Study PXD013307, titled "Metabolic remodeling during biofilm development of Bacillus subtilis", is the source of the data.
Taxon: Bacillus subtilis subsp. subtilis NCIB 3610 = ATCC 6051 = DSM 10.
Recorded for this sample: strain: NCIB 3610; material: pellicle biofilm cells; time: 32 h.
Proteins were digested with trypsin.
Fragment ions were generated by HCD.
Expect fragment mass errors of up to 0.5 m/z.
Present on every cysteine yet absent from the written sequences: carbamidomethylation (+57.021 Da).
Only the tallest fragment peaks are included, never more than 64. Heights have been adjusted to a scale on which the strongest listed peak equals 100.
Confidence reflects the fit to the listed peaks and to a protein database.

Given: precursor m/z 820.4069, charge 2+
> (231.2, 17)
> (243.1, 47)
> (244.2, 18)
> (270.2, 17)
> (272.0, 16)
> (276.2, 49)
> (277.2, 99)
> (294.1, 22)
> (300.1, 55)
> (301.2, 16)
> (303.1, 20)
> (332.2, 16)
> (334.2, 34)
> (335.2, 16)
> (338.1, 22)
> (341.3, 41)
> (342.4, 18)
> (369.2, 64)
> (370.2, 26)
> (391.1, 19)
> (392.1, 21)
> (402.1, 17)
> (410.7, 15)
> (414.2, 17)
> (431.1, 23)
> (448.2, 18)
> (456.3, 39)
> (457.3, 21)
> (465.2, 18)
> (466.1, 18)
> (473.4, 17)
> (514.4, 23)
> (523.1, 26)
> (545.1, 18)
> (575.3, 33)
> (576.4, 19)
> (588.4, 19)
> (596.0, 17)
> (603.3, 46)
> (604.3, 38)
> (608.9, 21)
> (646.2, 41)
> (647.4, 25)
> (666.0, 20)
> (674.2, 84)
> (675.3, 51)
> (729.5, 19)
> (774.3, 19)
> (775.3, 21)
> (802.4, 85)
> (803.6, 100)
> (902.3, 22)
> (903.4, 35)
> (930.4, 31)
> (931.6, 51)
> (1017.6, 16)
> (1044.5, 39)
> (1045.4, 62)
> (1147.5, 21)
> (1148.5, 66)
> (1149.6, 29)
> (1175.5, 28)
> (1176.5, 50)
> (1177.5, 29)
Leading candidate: RLVSFAQQNMGGGQF (very high, 99%)
Mods: none
Calculated monoisotopic mass: 1638.7937 Da
Precursor error: +3.4 ppm
Matched intensity: 24%
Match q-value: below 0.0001
Protein: Small, acid-soluble spore protein A (sspA, P04831)
Species: Bacillus subtilis
Precursor neutral mass: 1638.799 Da
Order not shown by the fragments: R1-L2, A6-Q7, Q14-F15
Identified fragments:
* 294.1 = y2
* 465.2 = y5
* 596.0 = y6
* 270.2 = b2
* 369.2 = b3
* 456.3 = b4
* 603.3 = b5
* 802.4 = b7
* 930.4 = b8
* 1044.5 = b9
* 1175.5 = b10
* 588.4 = b10++
* 391.1 = y4-NH3
* 575.3 = a5
* 1147.5 = a10